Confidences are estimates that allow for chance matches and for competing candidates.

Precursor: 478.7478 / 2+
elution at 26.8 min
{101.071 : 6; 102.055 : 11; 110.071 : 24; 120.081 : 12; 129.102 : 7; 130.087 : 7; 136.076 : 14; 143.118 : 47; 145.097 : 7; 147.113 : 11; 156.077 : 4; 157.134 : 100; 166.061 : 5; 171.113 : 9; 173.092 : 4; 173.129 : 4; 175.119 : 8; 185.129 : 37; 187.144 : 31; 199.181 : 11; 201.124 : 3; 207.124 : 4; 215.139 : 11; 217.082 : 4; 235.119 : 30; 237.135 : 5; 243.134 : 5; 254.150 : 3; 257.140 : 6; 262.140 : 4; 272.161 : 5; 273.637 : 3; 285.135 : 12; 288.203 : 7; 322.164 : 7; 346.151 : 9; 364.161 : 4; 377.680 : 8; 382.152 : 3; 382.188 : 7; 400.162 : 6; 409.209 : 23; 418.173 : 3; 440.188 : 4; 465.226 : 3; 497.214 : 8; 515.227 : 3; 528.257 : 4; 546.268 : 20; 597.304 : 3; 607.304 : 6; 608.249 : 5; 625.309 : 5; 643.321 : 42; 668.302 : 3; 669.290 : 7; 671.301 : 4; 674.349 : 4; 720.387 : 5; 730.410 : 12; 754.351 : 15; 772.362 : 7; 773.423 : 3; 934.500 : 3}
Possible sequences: {"ALEPHFDK": "very strong"}
Chemical formula: C44H65N11O13 | Monoisotopic mass: 955.4763 Da | Explained intensity: 64% | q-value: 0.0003 | Precursor neutral mass: 955.481 Da | Termini: one end was not made by the enzyme | Stretches of unproven order: A1-L2
Identified fragments: a2 157.134; y5 643.321; b2 185.129; int. PH 235.119; Imm-H 110.071; y3 409.209; y4 546.268; y6-H2O 754.351; Imm-F 120.081; int. HF 285.135; y1 147.113; Imm-E 102.055; int. LE-CO 215.139; int. EPH-H2O 346.151; y6-H2O++ 377.680; int. PHFD 497.214; y5++ 322.164; y6 772.362; y1-H2O 129.102; y1-NH3 130.087; int. PHF 382.188; int. HF-CO 257.140; int. HFD 400.162; y5-H2O 625.309; int. LE 243.134; y2 262.140; int. EPH 364.161; int. PH-CO 207.124; y4-H2O 528.257; y4++ 273.637

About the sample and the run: Digest: trypsin. Fragmentation technique: HCD.